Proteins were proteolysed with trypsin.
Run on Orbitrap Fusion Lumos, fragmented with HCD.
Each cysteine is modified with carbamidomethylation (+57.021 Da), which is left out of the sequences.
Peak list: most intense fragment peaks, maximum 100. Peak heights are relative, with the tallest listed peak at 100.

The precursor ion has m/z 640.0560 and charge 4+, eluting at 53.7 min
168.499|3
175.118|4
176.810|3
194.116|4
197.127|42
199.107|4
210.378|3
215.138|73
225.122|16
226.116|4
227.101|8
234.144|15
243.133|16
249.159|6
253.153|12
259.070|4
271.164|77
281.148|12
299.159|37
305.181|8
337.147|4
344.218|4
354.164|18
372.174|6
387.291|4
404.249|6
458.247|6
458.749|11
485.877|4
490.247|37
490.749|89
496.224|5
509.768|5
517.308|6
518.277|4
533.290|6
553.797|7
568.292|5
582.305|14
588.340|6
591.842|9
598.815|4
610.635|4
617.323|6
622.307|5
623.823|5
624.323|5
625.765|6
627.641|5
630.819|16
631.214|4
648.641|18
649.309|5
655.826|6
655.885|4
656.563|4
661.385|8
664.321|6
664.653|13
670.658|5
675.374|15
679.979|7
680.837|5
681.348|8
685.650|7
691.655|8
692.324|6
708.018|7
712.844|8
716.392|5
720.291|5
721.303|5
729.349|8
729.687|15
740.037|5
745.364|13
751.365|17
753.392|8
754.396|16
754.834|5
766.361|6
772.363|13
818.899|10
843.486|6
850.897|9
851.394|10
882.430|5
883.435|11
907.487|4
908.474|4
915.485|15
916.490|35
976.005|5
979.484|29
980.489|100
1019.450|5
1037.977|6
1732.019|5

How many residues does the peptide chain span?
22 residues.

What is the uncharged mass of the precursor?
The neutral mass is 2556.195 Da, from (m/z − 1.00728) × 4.

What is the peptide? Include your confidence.
EIELEDKFENM[Oxidation]GAQM[Oxidation]VKEVASK
Reliability: 0.99

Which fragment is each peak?
215.138 is a2 | 354.164 is b3-H2O | 648.641 is y17 3+ | 225.122 is b2-H2O | 243.133 is b2 | 234.144 is y2 | 729.687 is y19 3+ isotope | 582.305 is y11 2+ | 772.363 is y20 3+ | 851.394 is y15 2+ isotope | 818.899 is y15-CH4SO 2+ | 850.897 is y15 2+ | 729.349 is y19 3+ | 712.844 is y13 2+ | 661.385 is y6 | 305.181 is y3 | 691.655 is y18 3+ | 553.797 is y10 2+ | 655.826 is y12 2+ | 533.290 is y5 | 843.486 is y8-CH4SO | 372.174 is b3 | 404.249 is y4 | 509.768 is y9-NH3 2+ | 624.323 is y12-CH4SO 2+ isotope | 623.823 is y12-CH4SO 2+ | 518.277 is y9 2+ | 907.487 is y8 | 194.116 is y4-NH3 2+

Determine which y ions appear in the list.
y2, y3, y4, y5, y6, y8, y9, y10, y11, y12, y13, y15, y17, y18, y19 and y20.

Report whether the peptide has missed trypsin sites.
2 (after K7 and K17).